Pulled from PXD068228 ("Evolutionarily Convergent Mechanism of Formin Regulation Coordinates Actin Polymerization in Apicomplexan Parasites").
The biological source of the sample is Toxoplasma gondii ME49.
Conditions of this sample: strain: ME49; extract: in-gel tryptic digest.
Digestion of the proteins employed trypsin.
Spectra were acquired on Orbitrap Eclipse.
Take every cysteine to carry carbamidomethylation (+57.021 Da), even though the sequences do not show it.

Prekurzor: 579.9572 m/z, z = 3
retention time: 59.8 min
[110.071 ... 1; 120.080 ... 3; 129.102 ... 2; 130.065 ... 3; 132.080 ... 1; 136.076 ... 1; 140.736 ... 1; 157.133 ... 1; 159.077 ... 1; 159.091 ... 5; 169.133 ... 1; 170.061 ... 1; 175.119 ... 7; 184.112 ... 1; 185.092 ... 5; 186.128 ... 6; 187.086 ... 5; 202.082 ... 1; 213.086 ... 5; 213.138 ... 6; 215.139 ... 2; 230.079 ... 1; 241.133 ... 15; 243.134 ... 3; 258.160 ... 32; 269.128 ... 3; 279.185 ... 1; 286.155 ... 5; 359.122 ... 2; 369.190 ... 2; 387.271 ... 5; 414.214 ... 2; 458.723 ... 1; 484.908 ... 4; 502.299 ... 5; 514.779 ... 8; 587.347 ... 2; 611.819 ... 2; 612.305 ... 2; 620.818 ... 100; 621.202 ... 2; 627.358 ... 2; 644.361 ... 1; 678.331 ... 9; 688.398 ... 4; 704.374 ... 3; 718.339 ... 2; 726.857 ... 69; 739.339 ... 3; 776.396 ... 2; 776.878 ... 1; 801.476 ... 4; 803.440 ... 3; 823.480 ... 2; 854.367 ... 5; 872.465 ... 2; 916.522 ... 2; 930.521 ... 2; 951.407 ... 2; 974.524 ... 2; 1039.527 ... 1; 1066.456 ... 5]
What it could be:
* WVPDPDRAPSDDVLR	0.99
Formula: C76H116N22O25
Monoisotopic mass: 1736.8482 Da
Intensity explained: 70%
Bonds covered: 8 of 14
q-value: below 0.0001
Source protein: Apical complex lysine methyltransferase (TGME49_216080, A0A125YQK8)
Position in protein: 387-401
Assignments:
[110.071 ... 1 [n/a]; 120.080 ... 3 [n/a]; 129.102 ... 2 [n/a]; 130.065 ... 3 [n/a]; 132.080 ... 1 [n/a]; 136.076 ... 1 [n/a]; 140.736 ... 1 [n/a]; 157.133 ... 1 [n/a]; 159.077 ... 1 [n/a]; 159.091 ... 5 [imm(W)]; 169.133 ... 1 [n/a]; 170.061 ... 1 [n/a]; 175.119 ... 7 [y1]; 184.112 ... 1 [n/a]; 185.092 ... 5 [internal PS]; 186.128 ... 6 [n/a]; 187.086 ... 5 [n/a]; 202.082 ... 1 [n/a]; 213.086 ... 5 [internal PD]; 213.138 ... 6 [n/a]; 215.139 ... 2 [n/a]; 230.079 ... 1 [n/a]; 241.133 ... 15 [n/a]; 243.134 ... 3 [n/a]; 258.160 ... 32 [a2]; 269.128 ... 3 [n/a]; 279.185 ... 1 [n/a]; 286.155 ... 5 [b2]; 359.122 ... 2 [n/a]; 369.190 ... 2 [internal PDR]; 387.271 ... 5 [y3]; 414.214 ... 2 [n/a]; 458.723 ... 1 [n/a]; 484.908 ... 4 [y13+++]; 502.299 ... 5 [y4]; 514.779 ... 8 [y9++]; 587.347 ... 2 [n/a]; 611.819 ... 2 [y11-H2O++]; 612.305 ... 2 [y11-NH3++]; 620.818 ... 100 [y11++]; 621.202 ... 2 [n/a]; 627.358 ... 2 [n/a]; 644.361 ... 1 [n/a]; 678.331 ... 9 [y12++]; 688.398 ... 4 [n/a]; 704.374 ... 3 [n/a]; 718.339 ... 2 [y13-NH3++]; 726.857 ... 69 [y13++]; 739.339 ... 3 [n/a]; 776.396 ... 2 [y14++]; 776.878 ... 1 [n/a]; 801.476 ... 4 [n/a]; 803.440 ... 3 [n/a]; 823.480 ... 2 [n/a]; 854.367 ... 5 [n/a]; 872.465 ... 2 [n/a]; 916.522 ... 2 [n/a]; 930.521 ... 2 [n/a]; 951.407 ... 2 [n/a]; 974.524 ... 2 [n/a]; 1039.527 ... 1 [n/a]; 1066.456 ... 5 [n/a]]
Likely also present: NDELTLEGIR (2+, m/z 580.30): b2 230.079, b3 359.122, y5 587.347, y6 688.398, y8 930.521